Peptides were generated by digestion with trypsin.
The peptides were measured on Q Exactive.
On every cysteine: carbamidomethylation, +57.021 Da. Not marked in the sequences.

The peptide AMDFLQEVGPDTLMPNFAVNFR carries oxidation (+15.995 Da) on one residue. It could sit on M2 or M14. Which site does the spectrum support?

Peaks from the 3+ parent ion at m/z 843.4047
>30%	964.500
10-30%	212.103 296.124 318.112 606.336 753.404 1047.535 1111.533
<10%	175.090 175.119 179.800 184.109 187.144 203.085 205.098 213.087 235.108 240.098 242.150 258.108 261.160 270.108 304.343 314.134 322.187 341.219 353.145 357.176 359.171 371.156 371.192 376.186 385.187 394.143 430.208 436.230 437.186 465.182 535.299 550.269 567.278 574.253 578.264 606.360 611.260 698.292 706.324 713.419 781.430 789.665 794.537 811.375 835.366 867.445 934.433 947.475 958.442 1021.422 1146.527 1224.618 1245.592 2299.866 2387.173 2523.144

The modification resides on M14; written in full, AMDFLQEVGPDTLM(ox)PNFAVNFR. b3 at 318.112, b5 at 578.264 and y9 at 1111.533: consistent with M14, not with M2.

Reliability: firm, 99%
Matched peaks: 175.119 -> y1, 322.187 -> y2, 436.230 -> y3, 535.299 -> y4, 606.336 -> y5, 753.404 -> y6, 867.445 -> y7, 964.500 -> y8, 1111.533 -> y9, 1224.618 -> y10, 203.085 -> b2, 318.112 -> b3, 465.182 -> b4, 578.264 -> b5, 706.324 -> b6, 835.366 -> b7, 934.433 -> b8, 947.475 -> y8-17, 1047.535 -> y9-64, 175.090 -> a2, 437.186 -> a4, 550.269 -> a5, 184.109 -> internal PN-28, 212.103 -> internal PN, 213.087 -> internal PD, 240.098 -> internal QE-18, 242.150 -> internal LQ, 258.108 -> internal QE, 261.160 -> internal FL, 270.108 -> internal GPD, 296.124 -> internal PDT-18, 314.134 -> internal PDT, 357.176 -> internal QEV, 359.171 -> internal PNF, 371.156 -> internal GPDT, 371.192 -> internal LQE, 376.186 -> internal DFL, 394.143 -> internal MDF, 430.208 -> internal PNFA, 574.253 -> internal PDTLM(ox)